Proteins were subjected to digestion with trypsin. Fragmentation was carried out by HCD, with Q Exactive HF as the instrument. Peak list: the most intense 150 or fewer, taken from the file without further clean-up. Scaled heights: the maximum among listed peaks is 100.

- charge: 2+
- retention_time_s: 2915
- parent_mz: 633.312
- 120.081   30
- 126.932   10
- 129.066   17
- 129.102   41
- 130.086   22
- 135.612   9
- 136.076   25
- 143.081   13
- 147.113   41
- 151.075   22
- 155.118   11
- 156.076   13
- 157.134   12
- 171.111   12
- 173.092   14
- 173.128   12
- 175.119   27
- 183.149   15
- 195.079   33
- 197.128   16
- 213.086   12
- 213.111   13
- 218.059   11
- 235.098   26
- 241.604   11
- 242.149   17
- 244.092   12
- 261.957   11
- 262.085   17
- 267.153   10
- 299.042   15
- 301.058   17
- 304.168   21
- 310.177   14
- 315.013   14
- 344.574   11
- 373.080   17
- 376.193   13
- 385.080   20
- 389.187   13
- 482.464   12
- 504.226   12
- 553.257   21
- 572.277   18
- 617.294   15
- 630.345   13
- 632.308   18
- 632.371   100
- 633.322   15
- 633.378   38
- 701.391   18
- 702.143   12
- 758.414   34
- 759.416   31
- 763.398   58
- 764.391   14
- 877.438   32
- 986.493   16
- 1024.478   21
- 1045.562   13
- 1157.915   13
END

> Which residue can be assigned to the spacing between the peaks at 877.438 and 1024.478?
The separation is 147.040, consistent with methionine (M) with oxidation at residue mass 147.035.

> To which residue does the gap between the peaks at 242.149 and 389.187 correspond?
gap=147.038; residue=methionine (M) with oxidation; residue mass=147.035

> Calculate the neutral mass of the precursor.
1264.609 Da, i.e. (m/z − 1.00728) × 2.

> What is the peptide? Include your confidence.
1) AAVM[Oxidation]NPINEYK (prob. 99%)

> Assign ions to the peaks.
129.102 y1-H2O+; 130.086 y1-NH3+; 136.076 Imm-Y; 143.081 b2+; 147.113 y1+; 242.149 b3+; 310.177 y2+; 389.187 b4+; 504.226 y8-NH3++; 553.257 y4+; 617.294 PINEY internal; 763.398 y6+; 877.438 y7+; 1024.478 y8+

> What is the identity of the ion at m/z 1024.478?
m/z 1024.478 is y8+: the last 8 residues (MNPINEYK), charge 1+.